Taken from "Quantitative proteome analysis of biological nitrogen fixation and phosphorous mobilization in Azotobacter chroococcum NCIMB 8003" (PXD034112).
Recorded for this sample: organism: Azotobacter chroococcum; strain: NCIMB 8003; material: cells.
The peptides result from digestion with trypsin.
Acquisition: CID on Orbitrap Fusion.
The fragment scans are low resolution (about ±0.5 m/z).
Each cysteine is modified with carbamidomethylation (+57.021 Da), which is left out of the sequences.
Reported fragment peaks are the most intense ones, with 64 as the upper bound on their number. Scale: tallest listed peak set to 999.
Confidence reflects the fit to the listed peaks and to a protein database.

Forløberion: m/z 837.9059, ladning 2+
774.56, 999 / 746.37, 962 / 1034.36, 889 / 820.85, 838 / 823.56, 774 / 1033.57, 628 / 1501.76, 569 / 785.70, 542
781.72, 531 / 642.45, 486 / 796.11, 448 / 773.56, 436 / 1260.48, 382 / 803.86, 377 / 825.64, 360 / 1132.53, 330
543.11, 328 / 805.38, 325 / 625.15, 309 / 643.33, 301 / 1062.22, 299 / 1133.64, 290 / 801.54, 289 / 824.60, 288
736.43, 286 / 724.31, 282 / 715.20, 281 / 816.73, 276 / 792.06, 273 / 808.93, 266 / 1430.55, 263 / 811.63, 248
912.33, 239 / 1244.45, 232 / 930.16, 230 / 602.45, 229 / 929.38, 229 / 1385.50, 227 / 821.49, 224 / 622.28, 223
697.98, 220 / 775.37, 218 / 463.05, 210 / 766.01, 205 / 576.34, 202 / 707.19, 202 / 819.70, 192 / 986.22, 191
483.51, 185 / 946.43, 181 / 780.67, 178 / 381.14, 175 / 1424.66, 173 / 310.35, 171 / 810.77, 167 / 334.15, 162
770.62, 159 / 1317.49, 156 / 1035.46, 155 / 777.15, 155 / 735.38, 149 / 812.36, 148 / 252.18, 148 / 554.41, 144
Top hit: NHYQVSEAGSVQEAR - 99%
Modifications: none | Formula: C69H107N23O26 | Mass error: +12.8 ppm | Intensity explained: 24% | Order not shown by the fragments: N1-H2, E7-A8, V11-R15
Interpreted peaks:
252.18 b2
543.11 b4
602.45 y5
625.15 b5-NH3
642.45 b5
746.37 y7
912.33 b8-NH3
929.38 b8
946.43 y9
986.22 b9
1033.57 y10
1132.53 y11
1133.64 y11 iso1
1260.48 y12